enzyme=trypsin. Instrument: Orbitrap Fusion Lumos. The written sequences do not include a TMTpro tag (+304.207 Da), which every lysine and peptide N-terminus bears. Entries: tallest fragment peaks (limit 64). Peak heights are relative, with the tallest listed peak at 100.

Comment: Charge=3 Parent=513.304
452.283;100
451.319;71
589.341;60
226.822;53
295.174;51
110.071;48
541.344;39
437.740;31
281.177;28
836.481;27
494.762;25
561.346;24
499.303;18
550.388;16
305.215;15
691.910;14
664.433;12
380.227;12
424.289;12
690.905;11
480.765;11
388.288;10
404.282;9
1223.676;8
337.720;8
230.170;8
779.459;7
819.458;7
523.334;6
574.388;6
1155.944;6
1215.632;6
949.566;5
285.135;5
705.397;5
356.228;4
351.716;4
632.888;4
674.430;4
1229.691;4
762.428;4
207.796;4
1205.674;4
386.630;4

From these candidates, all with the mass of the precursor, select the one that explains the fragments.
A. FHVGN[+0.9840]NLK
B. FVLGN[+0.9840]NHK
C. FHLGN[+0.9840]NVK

C, peptide FHLGN[+0.9840]NVK. A count of matched b and y ions gives 5 for A, 6 for B and 13 for C.

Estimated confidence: firm
Peak labels: immonium H 110.071; b2++ 295.174; whole tag 305.215; b3++ 351.716; b4++ 380.227; a1+ 424.289; b5++ 437.740; y1+ 451.319; b1+ 452.283; b6++ 494.762; y2+ 550.388; a2+ 561.346; b2+ 589.341; y3+ 664.433; a3+ 674.430; y4-NH3+ 762.428; y4+ 779.459; y5-NH3+ 819.458; y5+ 836.481; y6+ 949.566